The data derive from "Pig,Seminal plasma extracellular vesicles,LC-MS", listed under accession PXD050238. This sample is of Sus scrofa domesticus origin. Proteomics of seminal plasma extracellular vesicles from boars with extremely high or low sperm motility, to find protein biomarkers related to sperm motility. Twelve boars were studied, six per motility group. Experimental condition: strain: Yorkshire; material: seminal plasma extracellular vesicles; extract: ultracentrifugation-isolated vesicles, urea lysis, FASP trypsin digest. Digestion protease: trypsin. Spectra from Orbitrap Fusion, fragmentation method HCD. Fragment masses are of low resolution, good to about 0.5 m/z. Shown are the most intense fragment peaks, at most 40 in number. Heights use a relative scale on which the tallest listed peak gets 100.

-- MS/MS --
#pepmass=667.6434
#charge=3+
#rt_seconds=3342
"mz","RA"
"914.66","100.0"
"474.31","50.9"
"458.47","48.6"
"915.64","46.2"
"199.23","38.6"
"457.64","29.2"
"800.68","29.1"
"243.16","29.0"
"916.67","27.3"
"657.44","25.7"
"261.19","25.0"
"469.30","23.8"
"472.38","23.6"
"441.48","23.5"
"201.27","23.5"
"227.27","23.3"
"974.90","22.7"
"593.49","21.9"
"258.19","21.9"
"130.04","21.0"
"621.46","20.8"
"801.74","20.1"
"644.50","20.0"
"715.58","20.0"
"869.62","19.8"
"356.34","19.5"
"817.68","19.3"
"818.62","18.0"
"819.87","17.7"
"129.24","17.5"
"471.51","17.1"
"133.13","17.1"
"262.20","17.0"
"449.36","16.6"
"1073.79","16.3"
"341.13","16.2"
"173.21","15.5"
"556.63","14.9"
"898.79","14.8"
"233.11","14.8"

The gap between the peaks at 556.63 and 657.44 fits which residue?
A gap of 100.81 fits threonine (T), residue mass 101.05.

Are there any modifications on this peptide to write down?
Yes (carbamidomethylation on C12).

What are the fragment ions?
* 129.24 = y1-H2O
* 199.23 = a2
* 227.27 = b2
* 441.48 = y3
* 469.30 = b4
* 556.63 = y4
* 657.44 = y5
* 715.58 = b6
* 817.68 = y6
* 869.62 = b8-H2O
* 914.66 = y7
* 915.64 = y7 13C

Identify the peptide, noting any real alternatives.
1. LIQNMDATAEPC(cam)TDFFK (0.99)

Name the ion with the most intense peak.
At m/z 914.66 the ion is y7, which denotes the last 7 residues (PCTDFFK), charge 1+.

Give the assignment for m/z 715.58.
For m/z 715.58, the assignment is b6: the first 6 residues (LIQNMD), charge 1+.

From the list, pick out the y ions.
y3, y4, y5, y6 and y7.

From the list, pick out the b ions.
b2, b4 and b6.